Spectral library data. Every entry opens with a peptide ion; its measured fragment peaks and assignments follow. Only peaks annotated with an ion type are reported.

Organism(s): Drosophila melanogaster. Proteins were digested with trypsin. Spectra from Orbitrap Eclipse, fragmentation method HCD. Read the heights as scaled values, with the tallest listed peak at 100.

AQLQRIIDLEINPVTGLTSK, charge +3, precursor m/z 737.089
159.092 26 y3-H2O++
200.103 21 b2+
258.145 13 internal VTG
272.161 14 internal TGL
401.737 26 y8++
469.775 25 b8++
505.298 16 y5+
606.345 38 y6+
710.433 12 b6+
802.466 100 y8+
823.513 19 b7+
844.469 91 b15-NH3++
899.489 19 y9-NH3+
916.515 54 y9+
938.540 59 b8+
940.531 11 y17-NH3++
1029.590 16 y10+
1051.623 24 b9+
1180.666 85 b10+
1293.749 18 b11+
1407.790 14 b12+
Confidence in the match: 0.99

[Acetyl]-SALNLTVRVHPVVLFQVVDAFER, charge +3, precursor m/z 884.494
169.133 12 internal PV-CO
173.129 12 internal TV-CO
175.119 12 y1+
183.077 8 b2-H2O+
185.129 11 internal AL
185.165 7 internal VL-CO
197.128 23 internal PV
200.139 9 internal LN-CO
201.087 8 b2+
201.123 13 internal TV
213.159 6 internal VL
215.139 100 internal LT
228.134 12 internal LN
276.135 10 internal FQ
286.177 9 a3+
296.197 15 internal PVV
314.171 18 b3+
449.265 7 b8++
473.245 10 y8-H2O++
522.266 34 y4+
567.325 33 b10++
637.294 12 y5+
665.385 39 b12++
714.918 33 b13++
736.361 31 y6+
771.460 12 b14++
771.965 21 b14++ 13C
835.429 30 y7+
945.473 12 y8-H2O+
958.559 14 b17++
963.487 34 y8+
996.580 30 b9+
1005.565 9 y17++
1056.595 9 b19-H2O++
1110.555 89 y9+
1133.640 65 b10+
1169.649 13 y20++
1223.639 53 y10+
1322.704 40 y11+
1518.823 14 y13+
Confidence in the match: 0.99

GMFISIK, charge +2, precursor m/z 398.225
86.096 62 imm(L/I)
104.053 9 imm(M)
120.081 100 imm(F)
129.102 61 y1-H2O+
130.086 25 y1-NH3+
147.113 50 y1+
161.074 73 a2+
189.069 16 b2+
242.186 4 y2-H2O+
260.197 25 y2+
329.220 4 y3-H2O+
330.181 33 internal FIS-H2O
336.138 4 b3+
347.229 66 y3+
348.192 27 internal FIS
460.313 33 y4+
607.381 56 y5+
Confidence in the match: 0.95

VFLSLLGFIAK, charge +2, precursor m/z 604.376
120.081 71 imm(F)
129.102 22 y1-H2O+
130.086 7 y1-NH3+
143.118 6 internal LG-CO
147.113 8 y1+
171.113 6 internal LG
185.128 3 internal IA
200.139 3 y2-H2O+
201.123 11 y2-NH3+
218.150 14 y2+
219.149 100 a2+
233.165 12 internal FL-CO
247.144 70 b2+
261.160 7 internal FL
284.197 5 internal LLG
314.208 4 y3-NH3+
318.182 12 internal LGF
330.181 4 internal FLS-H2O
331.234 13 y3+
348.192 3 internal FLS
360.228 3 b3+
389.218 4 internal GFIA
429.249 6 b4-H2O+
431.265 6 internal LLGF
447.260 6 b4+
478.302 8 y4+
518.297 12 y5-NH3+
535.324 31 y5+
631.383 9 y6-NH3+
648.407 30 y6+
761.492 21 y7+
848.523 78 y8+
961.607 77 y9+
1108.678 12 y10+
Confidence in the match: 0.99